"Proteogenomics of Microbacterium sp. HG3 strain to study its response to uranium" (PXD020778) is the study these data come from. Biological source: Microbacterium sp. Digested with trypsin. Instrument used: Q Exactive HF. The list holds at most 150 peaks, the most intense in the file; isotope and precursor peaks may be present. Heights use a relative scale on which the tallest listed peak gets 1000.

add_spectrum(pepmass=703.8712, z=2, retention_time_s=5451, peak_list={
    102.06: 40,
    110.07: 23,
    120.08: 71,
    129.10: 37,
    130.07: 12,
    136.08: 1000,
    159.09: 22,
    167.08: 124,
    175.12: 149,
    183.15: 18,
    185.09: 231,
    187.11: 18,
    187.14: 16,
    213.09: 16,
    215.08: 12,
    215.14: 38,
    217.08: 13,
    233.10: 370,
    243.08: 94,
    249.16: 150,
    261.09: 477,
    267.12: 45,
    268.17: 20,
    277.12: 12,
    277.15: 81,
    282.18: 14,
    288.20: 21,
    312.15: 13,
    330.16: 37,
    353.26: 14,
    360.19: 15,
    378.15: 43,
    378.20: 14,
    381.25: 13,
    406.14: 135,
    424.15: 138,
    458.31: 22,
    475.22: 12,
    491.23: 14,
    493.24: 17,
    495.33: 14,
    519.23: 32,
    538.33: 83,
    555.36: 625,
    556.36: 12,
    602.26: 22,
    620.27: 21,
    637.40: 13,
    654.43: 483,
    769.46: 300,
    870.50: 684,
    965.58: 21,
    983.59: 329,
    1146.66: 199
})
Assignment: EMYLTDVPGLLR
Certainty: high
Modified residues: none | Calculated monoisotopic mass: 1405.7275 Da | Backbone bonds with an ion: 9 of 11 | Source protein: Bifunctional protein GlmU (glmU, A0AAD3ZY69) | Position in protein: 202-213 | Measured neutral mass: 1405.728 Da | Residues the ladder does not order: E1-M2, G9-L10
Ion assignments: 102.06 a1, 136.08 imm. Y, 175.12 y1, 187.14 int. LT-CO, 215.14 int. LT, 217.08 int. TD, 233.10 a2, 243.08 b2-H2O, 249.16 int. YL-CO, 261.09 b2, 268.17 int. PGL, 277.15 int. YL, 288.20 y2, 312.15 int. DVP, 330.16 int. LTD, 360.19 int. YLT-H2O, 378.20 int. YLT, 381.25 int. PGLL, 406.14 b3-H2O, 424.15 b3, 458.31 y4, 519.23 b4-H2O, 538.33 y5-NH3, 555.36 y5, 620.27 b5-H2O, 637.40 y6-NH3, 654.43 y6, 769.46 y7, 870.50 y8, 965.58 y9-H2O, 983.59 y9, 1146.66 y10